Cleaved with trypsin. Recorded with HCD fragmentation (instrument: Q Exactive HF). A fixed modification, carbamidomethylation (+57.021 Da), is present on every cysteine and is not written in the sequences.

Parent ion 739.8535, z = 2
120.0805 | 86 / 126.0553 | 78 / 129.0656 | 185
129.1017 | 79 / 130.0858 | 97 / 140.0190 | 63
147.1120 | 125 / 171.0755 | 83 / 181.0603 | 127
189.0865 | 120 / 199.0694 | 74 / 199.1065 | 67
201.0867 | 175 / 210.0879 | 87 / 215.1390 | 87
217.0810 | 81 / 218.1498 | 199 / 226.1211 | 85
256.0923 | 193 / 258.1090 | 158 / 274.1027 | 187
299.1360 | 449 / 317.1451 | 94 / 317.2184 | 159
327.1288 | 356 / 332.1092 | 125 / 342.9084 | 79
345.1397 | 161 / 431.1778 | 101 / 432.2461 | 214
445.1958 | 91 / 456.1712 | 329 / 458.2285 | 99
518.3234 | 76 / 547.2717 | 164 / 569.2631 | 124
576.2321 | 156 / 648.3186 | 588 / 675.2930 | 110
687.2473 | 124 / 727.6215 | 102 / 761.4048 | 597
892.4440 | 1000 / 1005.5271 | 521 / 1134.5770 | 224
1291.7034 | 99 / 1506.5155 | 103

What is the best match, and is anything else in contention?
ESGAELMITDDVAK, high

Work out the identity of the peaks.
* 892.4440 = y8
* 761.4048 = y7
* 648.3186 = y6
* 1005.5271 = y9
* 327.1288 = b4-H2O
* 456.1712 = b5-H2O
* 1134.5770 = y10
* 432.2461 = y4
* 218.1498 = y2
* 256.0923 = b3-H2O
* 274.1027 = b3
* 129.0656 = int GA
* 201.0867 = int AE
* 547.2717 = y5
* 345.1397 = b4
* 317.2184 = y3
* 258.1090 = int GAE
* 332.1092 = int TDD
* 147.1120 = y1
* 189.0865 = a2
* 431.1778 = int TDDV
* 130.0858 = y1-NH3
* 317.1451 = a4
* 445.1958 = int ITDD
* 215.1390 = int IT
* 217.0810 = b2
* 129.1017 = y1-H2O
* 199.0694 = b2-H2O